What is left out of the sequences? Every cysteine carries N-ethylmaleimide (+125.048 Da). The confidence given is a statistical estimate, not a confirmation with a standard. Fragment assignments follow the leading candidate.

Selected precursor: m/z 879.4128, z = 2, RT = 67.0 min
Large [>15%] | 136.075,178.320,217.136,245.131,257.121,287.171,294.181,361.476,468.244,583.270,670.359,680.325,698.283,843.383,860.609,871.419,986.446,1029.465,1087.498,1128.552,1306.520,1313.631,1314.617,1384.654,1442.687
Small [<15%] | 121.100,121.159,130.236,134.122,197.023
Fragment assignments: 136.075 (Y immonium), 217.136 (a2), 245.131 (b2), 294.181 (y2), 468.244 (y4), 583.270 (y5), 680.325 (y6), 843.383 (y7), 1029.465 (y8), 1313.631 (y11), 1384.654 (y12)
Proposed peptides:
  IMEAGQVWYPN[+0.9840]SSFK: 0.99
Mods: deamidation on N11; Precursor mass error: -1.1 ppm; Intensity explained: 44%; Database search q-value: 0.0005; Measured neutral mass: 1756.811 Da

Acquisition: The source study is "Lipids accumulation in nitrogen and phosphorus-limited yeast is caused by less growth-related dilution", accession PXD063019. Organisms in this study: Yarrowia lipolytica and Rhodotorula toruloides. Sample details: strain: IFO0880; material: cells; method: label-free data-dependent acquisition, Orbitrap Fusion Lumos. The sample was digested using trypsin. Ion dissociation was performed by HCD.